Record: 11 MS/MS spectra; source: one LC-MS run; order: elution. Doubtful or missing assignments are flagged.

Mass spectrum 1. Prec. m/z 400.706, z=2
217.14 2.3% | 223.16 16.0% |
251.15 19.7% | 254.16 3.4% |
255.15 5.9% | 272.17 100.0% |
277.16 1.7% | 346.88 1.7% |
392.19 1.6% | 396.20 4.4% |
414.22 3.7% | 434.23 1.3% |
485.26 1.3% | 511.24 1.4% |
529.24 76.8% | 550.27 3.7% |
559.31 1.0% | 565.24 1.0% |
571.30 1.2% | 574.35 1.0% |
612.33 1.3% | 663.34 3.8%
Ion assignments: no assignments
Sequence: no peptide assigned
Neutral mass: 799.397 Da

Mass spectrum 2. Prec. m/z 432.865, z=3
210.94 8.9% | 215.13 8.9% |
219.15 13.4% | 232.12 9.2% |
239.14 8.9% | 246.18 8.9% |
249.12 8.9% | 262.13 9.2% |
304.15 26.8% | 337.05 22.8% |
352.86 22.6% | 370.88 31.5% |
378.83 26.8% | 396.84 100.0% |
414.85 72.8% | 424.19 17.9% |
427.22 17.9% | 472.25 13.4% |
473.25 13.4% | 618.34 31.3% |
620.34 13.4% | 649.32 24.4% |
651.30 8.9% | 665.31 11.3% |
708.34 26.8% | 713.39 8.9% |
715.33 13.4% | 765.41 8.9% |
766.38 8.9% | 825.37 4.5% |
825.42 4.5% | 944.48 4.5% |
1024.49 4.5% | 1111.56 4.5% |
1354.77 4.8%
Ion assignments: no assignments
Sequence: not identified
Neutral mass: 1295.573 Da

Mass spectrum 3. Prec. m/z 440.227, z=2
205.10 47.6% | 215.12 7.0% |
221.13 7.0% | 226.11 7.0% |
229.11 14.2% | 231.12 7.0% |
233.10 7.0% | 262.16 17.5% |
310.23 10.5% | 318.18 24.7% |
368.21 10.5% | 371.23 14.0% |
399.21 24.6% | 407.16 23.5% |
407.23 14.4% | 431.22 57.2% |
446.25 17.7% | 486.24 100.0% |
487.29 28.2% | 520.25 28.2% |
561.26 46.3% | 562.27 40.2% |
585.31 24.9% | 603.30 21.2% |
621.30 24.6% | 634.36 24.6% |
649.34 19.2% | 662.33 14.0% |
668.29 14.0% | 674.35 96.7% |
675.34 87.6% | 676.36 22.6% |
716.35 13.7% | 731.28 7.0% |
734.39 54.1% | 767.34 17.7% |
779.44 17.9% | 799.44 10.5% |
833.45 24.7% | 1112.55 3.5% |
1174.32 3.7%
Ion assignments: no assignments
Sequence: unassigned
Neutral mass: 878.439 Da

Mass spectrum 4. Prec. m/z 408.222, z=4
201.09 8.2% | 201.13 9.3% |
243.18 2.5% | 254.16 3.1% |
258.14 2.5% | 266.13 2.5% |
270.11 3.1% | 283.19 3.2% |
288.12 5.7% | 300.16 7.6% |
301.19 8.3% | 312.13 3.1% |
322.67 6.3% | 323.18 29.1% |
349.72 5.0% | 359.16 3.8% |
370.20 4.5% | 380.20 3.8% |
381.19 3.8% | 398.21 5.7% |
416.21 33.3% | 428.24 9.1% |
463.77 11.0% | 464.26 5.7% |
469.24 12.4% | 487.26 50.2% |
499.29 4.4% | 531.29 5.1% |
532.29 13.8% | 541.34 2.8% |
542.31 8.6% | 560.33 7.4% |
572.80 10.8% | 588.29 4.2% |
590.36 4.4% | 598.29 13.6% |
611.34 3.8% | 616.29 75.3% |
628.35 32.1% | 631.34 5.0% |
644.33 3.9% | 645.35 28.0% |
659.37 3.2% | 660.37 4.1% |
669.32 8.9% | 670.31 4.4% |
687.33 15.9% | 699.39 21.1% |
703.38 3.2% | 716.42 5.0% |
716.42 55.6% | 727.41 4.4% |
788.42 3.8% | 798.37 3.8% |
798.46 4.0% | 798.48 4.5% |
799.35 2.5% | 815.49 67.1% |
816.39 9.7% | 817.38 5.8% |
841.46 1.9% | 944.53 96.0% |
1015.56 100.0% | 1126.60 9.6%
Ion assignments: no assignments
Sequence: unidentified
Neutral mass: 1628.859 Da

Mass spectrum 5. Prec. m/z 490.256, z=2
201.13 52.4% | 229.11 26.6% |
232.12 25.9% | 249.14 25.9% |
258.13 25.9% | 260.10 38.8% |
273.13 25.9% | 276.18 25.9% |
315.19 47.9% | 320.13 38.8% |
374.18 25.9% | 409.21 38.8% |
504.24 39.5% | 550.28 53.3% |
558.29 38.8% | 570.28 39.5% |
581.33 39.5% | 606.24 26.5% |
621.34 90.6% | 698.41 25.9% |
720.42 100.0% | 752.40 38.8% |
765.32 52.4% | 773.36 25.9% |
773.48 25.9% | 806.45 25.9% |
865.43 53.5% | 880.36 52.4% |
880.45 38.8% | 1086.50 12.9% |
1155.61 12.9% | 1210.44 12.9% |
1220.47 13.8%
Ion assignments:
  621.34 y5
  720.42 y6
  880.45 y7
  260.10 b2
Sequence: VC[Carbamidomethyl]VSPVYR, probability 0.40
Neutral mass: 978.497 Da

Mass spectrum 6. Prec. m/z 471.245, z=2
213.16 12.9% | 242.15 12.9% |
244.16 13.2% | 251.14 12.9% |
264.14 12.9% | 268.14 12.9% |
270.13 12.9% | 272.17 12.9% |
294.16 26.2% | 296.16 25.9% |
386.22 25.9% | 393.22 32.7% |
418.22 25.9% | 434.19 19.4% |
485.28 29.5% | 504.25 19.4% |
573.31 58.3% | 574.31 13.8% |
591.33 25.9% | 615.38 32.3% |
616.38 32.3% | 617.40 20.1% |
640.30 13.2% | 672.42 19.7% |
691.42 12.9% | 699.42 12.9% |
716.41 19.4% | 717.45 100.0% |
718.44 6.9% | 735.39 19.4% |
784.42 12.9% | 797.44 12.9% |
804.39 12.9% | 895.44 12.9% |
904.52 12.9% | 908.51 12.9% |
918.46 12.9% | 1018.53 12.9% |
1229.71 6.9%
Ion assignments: no assignments
Sequence: no peptide assigned
Neutral mass: 940.475 Da

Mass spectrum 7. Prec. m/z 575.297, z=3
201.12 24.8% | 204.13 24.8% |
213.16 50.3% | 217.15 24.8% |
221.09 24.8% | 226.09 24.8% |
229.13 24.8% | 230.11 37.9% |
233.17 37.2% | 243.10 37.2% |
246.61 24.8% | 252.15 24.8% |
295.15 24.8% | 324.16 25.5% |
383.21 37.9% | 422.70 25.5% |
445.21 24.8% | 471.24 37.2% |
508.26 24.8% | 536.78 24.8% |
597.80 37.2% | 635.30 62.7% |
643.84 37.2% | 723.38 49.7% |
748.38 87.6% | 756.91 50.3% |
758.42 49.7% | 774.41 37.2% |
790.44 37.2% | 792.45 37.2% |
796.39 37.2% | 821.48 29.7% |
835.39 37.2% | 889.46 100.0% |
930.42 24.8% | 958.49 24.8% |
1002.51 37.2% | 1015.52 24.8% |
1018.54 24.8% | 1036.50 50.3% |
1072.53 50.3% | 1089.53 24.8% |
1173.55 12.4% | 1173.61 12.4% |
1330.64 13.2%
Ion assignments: no assignments
Sequence: unassigned
Neutral mass: 1722.869 Da

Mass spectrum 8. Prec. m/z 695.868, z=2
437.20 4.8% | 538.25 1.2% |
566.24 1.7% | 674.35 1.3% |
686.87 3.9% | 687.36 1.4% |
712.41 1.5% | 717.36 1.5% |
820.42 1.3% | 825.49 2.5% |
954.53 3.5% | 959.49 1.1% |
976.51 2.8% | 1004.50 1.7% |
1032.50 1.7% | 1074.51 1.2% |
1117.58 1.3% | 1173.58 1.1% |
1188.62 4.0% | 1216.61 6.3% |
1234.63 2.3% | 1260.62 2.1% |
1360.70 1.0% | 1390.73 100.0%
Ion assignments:
  674.35 y6
  717.36 b6
  1032.50 b9
  1216.61 b11
  1074.51 y9-NH3
  1173.58 y10-NH3
  686.87 precursor-H2O^2
  687.36 precursor-NH3^2
Sequence: SLVC[Carbamidomethyl]KEIMAPSR, probability 0.25; alternatively LSSTREALAASER, probability 0.25
Neutral mass: 1389.721 Da

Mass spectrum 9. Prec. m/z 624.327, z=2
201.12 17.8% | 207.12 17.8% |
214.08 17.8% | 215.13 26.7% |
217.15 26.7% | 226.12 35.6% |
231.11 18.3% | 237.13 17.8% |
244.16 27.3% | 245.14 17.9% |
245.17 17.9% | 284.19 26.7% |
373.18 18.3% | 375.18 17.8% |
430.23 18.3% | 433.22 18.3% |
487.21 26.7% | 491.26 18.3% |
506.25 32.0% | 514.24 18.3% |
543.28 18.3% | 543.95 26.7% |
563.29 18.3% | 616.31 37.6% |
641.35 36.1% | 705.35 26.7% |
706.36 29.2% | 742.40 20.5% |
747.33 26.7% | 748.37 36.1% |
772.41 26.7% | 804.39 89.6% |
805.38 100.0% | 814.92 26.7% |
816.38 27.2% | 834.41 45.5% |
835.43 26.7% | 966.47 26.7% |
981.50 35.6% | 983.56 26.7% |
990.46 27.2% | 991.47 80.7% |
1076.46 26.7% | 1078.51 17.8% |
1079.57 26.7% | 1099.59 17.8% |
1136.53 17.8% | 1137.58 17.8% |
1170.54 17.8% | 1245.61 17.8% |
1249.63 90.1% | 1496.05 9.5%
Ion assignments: no assignments
Sequence: unidentified
Neutral mass: 1246.639 Da

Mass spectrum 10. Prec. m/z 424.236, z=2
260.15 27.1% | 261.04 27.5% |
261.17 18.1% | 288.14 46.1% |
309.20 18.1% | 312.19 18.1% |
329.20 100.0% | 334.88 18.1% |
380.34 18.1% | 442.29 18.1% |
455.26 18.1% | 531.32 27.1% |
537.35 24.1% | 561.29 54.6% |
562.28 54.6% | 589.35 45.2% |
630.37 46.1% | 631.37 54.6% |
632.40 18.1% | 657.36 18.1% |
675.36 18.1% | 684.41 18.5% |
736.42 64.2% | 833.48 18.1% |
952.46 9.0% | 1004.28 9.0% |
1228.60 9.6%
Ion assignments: no assignments
Sequence: no peptide assigned
Neutral mass: 846.457 Da

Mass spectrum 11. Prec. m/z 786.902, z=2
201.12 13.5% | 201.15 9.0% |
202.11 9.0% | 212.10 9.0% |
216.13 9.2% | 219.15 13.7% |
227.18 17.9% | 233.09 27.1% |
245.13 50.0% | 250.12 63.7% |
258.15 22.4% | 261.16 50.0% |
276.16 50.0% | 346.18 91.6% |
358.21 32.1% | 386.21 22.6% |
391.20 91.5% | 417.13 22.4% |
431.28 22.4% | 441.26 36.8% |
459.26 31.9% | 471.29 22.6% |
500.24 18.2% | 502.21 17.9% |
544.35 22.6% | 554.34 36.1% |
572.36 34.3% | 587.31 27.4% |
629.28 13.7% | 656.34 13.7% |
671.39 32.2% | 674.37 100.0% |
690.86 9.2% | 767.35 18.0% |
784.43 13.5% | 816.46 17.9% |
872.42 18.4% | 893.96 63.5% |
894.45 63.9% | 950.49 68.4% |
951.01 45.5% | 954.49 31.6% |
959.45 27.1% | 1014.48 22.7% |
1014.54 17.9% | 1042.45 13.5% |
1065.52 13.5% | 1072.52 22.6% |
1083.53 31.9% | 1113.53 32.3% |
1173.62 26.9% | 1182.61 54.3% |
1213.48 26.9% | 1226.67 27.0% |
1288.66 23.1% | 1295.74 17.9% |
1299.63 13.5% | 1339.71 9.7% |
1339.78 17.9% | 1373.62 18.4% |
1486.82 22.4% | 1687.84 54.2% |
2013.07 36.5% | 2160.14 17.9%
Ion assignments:
  441.26 y3
  554.34 y4
  954.49 y8
  1083.53 y9
  1182.61 y10
  391.20 b3
  1065.52 y9-H2O
  250.12 a2
Sequence: NYIVEDGDIIFFK, probability 0.80
Neutral mass: 1571.789 Da

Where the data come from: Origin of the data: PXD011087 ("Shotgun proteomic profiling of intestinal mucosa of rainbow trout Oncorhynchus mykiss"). Sample source (organism): Oncorhynchus mykiss. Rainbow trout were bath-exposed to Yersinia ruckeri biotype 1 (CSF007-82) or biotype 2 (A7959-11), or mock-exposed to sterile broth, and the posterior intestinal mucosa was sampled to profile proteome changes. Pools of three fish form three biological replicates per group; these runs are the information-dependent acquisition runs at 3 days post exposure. Sample details: material: posterior intestinal mucosa; treatment: mock exposure (sterile tryptic soya broth); time: 3 days post exposure; extract: FASP tryptic digest. Enzymatic digestion was performed using trypsin. Instrument = TripleTOF 5600.